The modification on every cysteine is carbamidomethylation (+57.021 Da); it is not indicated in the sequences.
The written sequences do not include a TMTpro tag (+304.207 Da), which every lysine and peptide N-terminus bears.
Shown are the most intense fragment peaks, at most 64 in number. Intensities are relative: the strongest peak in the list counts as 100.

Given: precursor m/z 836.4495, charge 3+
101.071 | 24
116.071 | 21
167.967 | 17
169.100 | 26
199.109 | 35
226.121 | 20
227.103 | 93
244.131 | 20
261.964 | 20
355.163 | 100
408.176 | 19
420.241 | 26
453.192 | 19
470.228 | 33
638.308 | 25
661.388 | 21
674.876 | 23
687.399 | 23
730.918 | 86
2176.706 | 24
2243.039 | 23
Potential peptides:
1. DIQPRPPPPASPNPTPAPEQP, probability 0.90
Formula: C106[13C]7H176N28[15N]2O34
Calculated monoisotopic mass: 2506.3141 Da
Precursor mass error: +5.0 ppm
Bond coverage: 7 of 20
Protein match: Copine-9 (Cpne9, A0A0R4J0J1)
Taxon: Mus musculus
Neutral mass: 2506.327 Da
Annotation: 355.163: y3-H2O, 227.103: y2-NH3, 730.918: b11++, 199.109: internal PT, 470.228: y4, 420.241: b1, 169.100: internal PA, 101.071: Q immonium, 687.399: b10++, 661.388: b3, 116.071: y1, 226.121: y2-H2O, 244.131: y2

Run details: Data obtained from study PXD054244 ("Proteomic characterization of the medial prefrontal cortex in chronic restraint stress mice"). Biological source: Mus musculus. Sample conditions: material: medial prefrontal cortex. Proteolysis: trypsin. The measurements were made on Orbitrap Fusion Lumos.